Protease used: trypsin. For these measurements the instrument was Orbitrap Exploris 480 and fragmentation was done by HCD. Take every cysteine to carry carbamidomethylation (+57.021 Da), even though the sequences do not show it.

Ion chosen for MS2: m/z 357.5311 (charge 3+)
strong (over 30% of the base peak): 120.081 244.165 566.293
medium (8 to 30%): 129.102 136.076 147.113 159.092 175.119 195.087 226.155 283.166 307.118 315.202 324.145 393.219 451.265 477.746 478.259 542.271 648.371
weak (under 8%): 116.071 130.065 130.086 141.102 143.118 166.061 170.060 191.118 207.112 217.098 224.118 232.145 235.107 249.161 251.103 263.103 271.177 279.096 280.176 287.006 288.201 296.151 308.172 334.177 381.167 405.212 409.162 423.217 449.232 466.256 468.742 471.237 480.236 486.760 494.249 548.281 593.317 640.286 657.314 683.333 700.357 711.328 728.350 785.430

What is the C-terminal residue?
It is lysine (K).

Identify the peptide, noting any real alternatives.
VWHGIYAPK
Match confidence: 99%

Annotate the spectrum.
129.102,y1-H2O
130.086,y1-NH3
136.076,imm Y
147.113,y1
159.092,imm W
226.155,y2-H2O
244.165,y2
308.172,internal HGI
315.202,y3
334.177,internal GIY
381.167,internal WHG
393.219,y7++
405.212,b7-H2O++
423.217,b3
471.237,internal HGIY
477.746,y8-NH3++
480.236,b4
494.249,internal WHGI
593.317,b5
648.371,y6
785.430,y7

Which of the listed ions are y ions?
y1, y2, y3, y6 and y7.

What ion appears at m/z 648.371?
Ion y6 is the peak at m/z 648.371: the last 6 residues (GIYAPK), charge 1+.

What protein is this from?
Extra-cytoplasmic solute receptor protein (bug, Q1LGF8), residues 322 to 330.

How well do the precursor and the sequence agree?
We calculate m/z 357.5309, so the error is +0.5 ppm.